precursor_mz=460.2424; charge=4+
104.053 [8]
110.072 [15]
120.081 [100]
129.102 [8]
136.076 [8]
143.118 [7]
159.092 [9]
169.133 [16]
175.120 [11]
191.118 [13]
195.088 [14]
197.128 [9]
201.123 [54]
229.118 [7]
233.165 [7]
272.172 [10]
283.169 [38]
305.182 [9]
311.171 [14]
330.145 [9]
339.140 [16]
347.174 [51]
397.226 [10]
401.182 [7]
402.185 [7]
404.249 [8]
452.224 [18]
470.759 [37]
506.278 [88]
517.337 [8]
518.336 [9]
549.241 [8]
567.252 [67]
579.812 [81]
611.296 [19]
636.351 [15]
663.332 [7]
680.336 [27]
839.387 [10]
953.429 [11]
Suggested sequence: HGSGLDLFAFIDRHPR
Estimated probability: 99%
Runners-up: none close
Elemental formula: C83H124N26O22 | Calculated monoisotopic mass: 1836.9383 Da | Precursor error: +1.2 ppm | Intensity explained: 72% | Cleavages seen: 11 of 15 | Protein: PAS domain-containing serine/threonine-protein kinase (PASK, Q96RG2) | Location: 1084-1099 | Observed mass: 1836.940 Da | Residues whose order the peaks leave open: H1-G2, S3-G4, I11-D12, R13-H14
Ions assigned: 110.07 immonium H | 120.08 immonium F | 175.12 y1 | 195.09 b2 | 201.12 internal LD-CO | 229.12 internal LD | 272.17 y2 | 283.17 y4^2 | 339.14 b4 | 397.23 y6^2 | 452.22 b5 | 470.76 y7^2 | 506.28 y8^2 | 549.24 b6-H2O | 567.25 b6 | 579.81 y9^2 | 636.35 y10^2 | 663.33 y5-NH3 | 680.34 b7

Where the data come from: The origin of the sample is Homo sapiens. Sample details: strain: HEK293T; medium: DMEM with 10% fetal calf serum and 2 mM glutamine; method: Q Exactive, HCD, label-free. The proteins underwent trypsin digestion. The data were collected using HCD fragmentation.